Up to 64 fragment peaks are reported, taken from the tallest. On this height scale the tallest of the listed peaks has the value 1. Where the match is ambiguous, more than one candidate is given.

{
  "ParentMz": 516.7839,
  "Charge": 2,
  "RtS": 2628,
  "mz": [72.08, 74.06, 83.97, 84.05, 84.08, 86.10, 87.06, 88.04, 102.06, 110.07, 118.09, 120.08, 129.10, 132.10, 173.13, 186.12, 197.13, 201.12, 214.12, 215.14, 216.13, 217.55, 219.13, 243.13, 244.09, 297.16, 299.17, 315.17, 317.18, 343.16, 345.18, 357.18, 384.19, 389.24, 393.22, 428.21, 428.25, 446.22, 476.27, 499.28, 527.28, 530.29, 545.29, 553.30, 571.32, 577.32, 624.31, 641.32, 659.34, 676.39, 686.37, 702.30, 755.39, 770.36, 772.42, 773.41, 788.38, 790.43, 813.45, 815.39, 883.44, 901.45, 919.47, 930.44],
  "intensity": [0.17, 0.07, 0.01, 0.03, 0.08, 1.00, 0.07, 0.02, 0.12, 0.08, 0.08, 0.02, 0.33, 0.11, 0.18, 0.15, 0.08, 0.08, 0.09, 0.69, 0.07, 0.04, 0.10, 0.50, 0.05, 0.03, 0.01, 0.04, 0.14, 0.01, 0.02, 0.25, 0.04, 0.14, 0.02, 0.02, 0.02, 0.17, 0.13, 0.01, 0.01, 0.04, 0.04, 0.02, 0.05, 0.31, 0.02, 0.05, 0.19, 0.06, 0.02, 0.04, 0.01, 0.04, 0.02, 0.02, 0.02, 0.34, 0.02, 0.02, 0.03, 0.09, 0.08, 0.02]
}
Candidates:
- LENVTSKEI - 99%
Modified residues: none | Theoretical neutral mass: 1031.5499 Da | Mass error: +3.2 ppm | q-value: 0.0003 | Taxon: Homo sapiens | Observed mass: 1031.553 Da
What each peak is: 86.10: imm L/I; 215.14: a2; 243.13: b2; 790.43: y7; 577.32: y5; 357.18: b3; 173.13: int. VT-CO; 72.08: imm V; 446.22: int. TSKE; 186.12: int. NV-CO; 317.18: int. TSK; 389.24: y3; 476.27: y4; 102.06: imm E; 132.10: y1; 214.12: int. NV; 201.12: int. VT; 919.47: y8; 84.08: imm K-NH3; 216.13: int. SK; 74.06: imm T; 87.06: imm N; 676.39: y6; 244.09: int. EN; 315.17: int. NVT; 297.16: int. NVT-H2O; 84.05: imm E-H2O; 345.18: int. SKE; 772.42: b7; 299.17: int. TSK-H2O; 755.39: b7-NH3; 343.16: int. ENV

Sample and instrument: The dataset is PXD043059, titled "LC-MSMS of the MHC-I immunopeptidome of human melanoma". The origin of the sample is Homo sapiens. Tissue or cell lysis in CHAPS buffer, MHC I immunoprecipitation with W6/32 antibody beads, acid elution, C18 stage-tip peptide isolation; nanoLC-MS/MS on Orbitrap (Q Exactive HF / HF-X), positive mode, data-dependent acquisition. The sample: extract: MHC class I immunoprecipitated peptides. Protease treatment was omitted before the peptides were measured.